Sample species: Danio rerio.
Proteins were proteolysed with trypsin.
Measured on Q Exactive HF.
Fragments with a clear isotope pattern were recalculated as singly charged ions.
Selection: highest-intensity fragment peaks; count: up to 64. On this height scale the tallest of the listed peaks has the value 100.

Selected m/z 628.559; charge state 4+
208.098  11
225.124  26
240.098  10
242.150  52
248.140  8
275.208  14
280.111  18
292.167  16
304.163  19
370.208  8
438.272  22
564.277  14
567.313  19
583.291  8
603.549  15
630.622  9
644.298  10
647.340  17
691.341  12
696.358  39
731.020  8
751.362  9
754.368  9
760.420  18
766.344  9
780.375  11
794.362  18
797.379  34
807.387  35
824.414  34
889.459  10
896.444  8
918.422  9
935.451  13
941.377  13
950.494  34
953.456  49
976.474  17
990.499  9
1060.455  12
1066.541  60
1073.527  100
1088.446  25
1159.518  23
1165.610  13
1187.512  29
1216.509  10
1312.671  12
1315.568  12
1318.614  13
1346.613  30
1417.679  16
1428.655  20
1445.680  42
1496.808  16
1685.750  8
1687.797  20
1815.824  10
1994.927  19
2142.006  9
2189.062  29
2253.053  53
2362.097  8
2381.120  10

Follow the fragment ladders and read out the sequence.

The precursor is at m/z 628.559, its charge is 4+, and its neutral mass is 2510.207 Da.

In the y series, reading runs from the C-terminus and begins at water plus a proton (19.018):
y2 275.208: +256.190 = a gap consistent with K + K
y3 438.272: +163.064 = Y
y4 567.313: +129.041 = E
y5 696.358: +129.045 = E
y6 824.414: +128.056 = Q
y7 953.456: +129.042 = E
y8 1066.541: +113.085 = L/I
y9 1165.610: +99.069 = V
y10 1312.671: +147.061 = F
y? 1994.927: +682.256 = an open gap
y? 2142.006: +147.079 = F
Step from the final y ion to the whole peptide (MH+): 369.21 = an open gap

Here is the b series, read from the N-terminus and starting from a proton (1.007):
b2 242.150: +241.143 = a gap that could be L/I + Q
b3 370.208: +128.058 = Q
b? 1346.613: +976.405 = an open gap
b? 1445.680: +99.067 = V
b? 1687.797: +242.117 = a gap that could be E + L/I, or N + Q

Result: [gap 241.143]QF[gap 682.256]FVLEQEEY[gap 256.190], incomplete where a mass is shown. L stands for leucine or isoleucine, which have the same mass.

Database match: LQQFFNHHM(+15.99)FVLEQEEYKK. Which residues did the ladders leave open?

241.143: LQ, 241.143 by calculation
682.256: FNHHM(+15.99), 682.265 by calculation
256.190: KK, 256.190 by calculation
The whole peptide comes to 2510.205 Da, against 2510.207 measured.

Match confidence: almost certain, 98%
Explained peaks:
b2-NH3+ 225.124
b2+ 242.150
y2+ 275.208
int(YK) 292.167
b3+ 370.208
y3+ 438.272
y4+ 567.313
y5+ 696.358
y6-NH3+ 807.387
y6+ 824.414
y7-H2O+ 935.451
y7+ 953.456
y8+ 1066.541
y9+ 1165.610
y10+ 1312.671
a10+ 1318.614
b10+ 1346.613
a11+ 1417.679
b11-NH3+ 1428.655
b11+ 1445.680
b13+ 1687.797
y15+ 1994.927
y16+ 2142.006
y17-NH3+ 2253.053
y18-NH3+ 2381.120